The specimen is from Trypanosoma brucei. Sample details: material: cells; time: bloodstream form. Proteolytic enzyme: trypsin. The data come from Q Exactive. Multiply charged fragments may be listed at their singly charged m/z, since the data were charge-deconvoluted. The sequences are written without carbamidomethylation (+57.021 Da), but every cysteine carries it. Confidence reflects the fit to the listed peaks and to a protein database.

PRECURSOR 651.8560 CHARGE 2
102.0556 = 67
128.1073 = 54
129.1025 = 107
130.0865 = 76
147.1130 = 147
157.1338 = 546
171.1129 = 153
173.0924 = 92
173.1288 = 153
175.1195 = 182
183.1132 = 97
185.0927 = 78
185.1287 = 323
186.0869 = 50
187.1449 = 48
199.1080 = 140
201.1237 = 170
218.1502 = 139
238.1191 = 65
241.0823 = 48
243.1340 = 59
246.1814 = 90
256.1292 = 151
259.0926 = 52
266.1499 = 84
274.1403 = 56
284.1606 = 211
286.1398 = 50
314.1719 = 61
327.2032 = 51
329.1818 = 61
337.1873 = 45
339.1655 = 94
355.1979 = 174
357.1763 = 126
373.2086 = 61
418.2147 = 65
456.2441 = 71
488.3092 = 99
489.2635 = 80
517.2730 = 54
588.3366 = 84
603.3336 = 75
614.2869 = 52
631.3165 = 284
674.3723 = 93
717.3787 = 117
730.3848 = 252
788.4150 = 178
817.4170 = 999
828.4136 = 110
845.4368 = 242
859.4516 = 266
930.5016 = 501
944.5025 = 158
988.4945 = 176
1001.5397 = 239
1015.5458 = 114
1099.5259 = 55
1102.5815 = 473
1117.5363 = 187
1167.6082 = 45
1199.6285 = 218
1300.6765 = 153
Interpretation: VTTALSVNVQDR
Confidence: very high
Modified residues: none | Chemical formula: C54H95N17O20 | Monoisotopic mass: 1301.6939 Da | Mass error: +2.7 ppm | Explained intensity: 53% | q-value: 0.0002 | Source protein: Uncharacterized protein (Tb03.28C22.990, Q57W98) | Taxon: Trypanosoma brucei | Order taken from the database: V1-T2, V9-D11
Fragment ions: int AL-CO (157.1338), int TA (173.0924), a2 (173.1288), y1 (175.1195), b2-H2O (183.1132), int AL (185.1287), b2 (201.1237), int TTA-H2O (256.1292), int TTA (274.1403), b3-H2O (284.1606), b4-H2O (355.1979), b4 (373.2086), y4 (517.2730), y5-NH3 (614.2869), y5 (631.3165), y6 (730.3848), y7 (817.4170), y8 (930.5016), y9 (1001.5397), y10 (1102.5815)